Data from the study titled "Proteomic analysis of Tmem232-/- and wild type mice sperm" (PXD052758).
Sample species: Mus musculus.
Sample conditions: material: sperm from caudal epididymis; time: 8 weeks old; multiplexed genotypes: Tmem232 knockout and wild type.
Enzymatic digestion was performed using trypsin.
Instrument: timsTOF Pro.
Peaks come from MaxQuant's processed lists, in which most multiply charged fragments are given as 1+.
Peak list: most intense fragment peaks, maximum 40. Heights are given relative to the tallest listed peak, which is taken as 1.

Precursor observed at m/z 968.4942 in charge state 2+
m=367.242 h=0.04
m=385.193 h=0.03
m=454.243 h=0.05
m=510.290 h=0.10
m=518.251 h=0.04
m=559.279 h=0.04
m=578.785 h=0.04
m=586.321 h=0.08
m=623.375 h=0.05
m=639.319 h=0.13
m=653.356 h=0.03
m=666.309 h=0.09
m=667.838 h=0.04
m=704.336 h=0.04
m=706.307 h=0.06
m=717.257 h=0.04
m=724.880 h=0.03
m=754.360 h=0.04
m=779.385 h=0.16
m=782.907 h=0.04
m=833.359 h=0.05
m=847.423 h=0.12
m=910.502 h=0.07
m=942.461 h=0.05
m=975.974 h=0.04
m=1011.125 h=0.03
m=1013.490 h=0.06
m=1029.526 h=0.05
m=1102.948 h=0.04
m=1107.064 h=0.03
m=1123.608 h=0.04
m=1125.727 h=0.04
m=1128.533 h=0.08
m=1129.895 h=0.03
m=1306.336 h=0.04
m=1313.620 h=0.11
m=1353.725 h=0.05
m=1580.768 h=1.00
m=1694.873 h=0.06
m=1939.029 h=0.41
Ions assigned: 1580.768 y13 | 779.385 y6 | 639.319 int PGIWNA | 847.423 y14(2+) | 1313.620 y10 | 510.290 b5 | 666.309 y5 | 1013.490 y8 | 942.461 y7 | 623.375 b6 | 454.243 int PGIW
Best candidate: ELLPGIWNAYLDEFQK 99%
Calculated monoisotopic mass: 1934.9778 Da
Precursor mass error: -2.0 ppm
Share of listed intensity explained: 54%
Bonds covered: 8 of 15
From protein: Dynein axonemal heavy chain 1 (Dnah1, E9Q8T7)
Residues: 3594-3609
Species: Mus musculus
Measured neutral mass: 1934.974 Da
Order taken from the database: E1-L2, P4-G5, W7-N8, D12-K16